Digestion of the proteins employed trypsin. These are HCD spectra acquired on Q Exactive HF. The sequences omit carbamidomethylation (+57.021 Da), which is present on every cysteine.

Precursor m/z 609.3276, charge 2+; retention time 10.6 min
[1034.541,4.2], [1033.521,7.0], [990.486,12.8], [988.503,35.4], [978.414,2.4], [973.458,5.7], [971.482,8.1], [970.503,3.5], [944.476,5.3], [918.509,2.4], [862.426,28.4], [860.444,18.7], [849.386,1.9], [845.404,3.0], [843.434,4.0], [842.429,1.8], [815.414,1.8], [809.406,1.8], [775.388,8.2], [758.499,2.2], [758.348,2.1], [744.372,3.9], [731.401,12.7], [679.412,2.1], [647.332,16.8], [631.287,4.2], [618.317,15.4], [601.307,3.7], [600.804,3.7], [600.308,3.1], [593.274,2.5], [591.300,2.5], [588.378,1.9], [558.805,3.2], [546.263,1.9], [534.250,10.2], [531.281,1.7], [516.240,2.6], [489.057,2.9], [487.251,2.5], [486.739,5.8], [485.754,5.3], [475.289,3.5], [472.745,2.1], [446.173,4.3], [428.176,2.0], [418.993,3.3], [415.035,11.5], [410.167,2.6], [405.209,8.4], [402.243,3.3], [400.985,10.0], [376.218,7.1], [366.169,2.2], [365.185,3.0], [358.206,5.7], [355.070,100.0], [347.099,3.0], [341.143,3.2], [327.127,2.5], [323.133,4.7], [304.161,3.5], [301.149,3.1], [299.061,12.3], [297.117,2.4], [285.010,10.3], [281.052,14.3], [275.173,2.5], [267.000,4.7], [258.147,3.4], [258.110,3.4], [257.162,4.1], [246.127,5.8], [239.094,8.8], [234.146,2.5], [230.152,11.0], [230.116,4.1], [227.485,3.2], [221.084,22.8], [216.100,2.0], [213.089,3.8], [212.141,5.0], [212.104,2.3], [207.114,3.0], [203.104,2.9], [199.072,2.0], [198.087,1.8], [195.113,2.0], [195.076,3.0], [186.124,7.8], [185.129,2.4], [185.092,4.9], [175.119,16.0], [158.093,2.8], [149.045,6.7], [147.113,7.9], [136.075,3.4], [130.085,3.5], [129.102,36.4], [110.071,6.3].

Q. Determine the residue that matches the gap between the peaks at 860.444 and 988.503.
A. With a residue mass of 128.059, glutamine (Q) matches the gap of 128.059.

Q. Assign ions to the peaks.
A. 147.113 = y1 +K, 275.173 = y2 +Q, 731.401 = y6, 860.444 = y7 +E, 988.503 = y8 +Q, 558.805 = y9^2 +K, 230.152 = b2 +TK, 358.206 = b3 +Q, 487.251 = b4 +E, 815.414 = b7 +AEK, 129.102 = y1-18, 130.085 = y1-17, 257.162 = y2-18, 258.147 = y2-17, 842.429 = y7-18, 843.434 = y7-17, 970.503 = y8-18, 971.482 = y8-17, 485.754 = y8-18^2, 212.141 = b2-18, 600.804 = parent-17^2, 601.307 = parent-17^2 iso1

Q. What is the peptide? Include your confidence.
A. TKQEAEKQQK, high

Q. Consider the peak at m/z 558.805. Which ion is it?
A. The peak at m/z 558.805 is y9^2: the last 9 residues (KQEAEKQQK), charge 2+.

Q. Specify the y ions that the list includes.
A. y1, y2, y6, y7, y8 and y9.

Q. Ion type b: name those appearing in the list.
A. b2, b3, b4 and b7.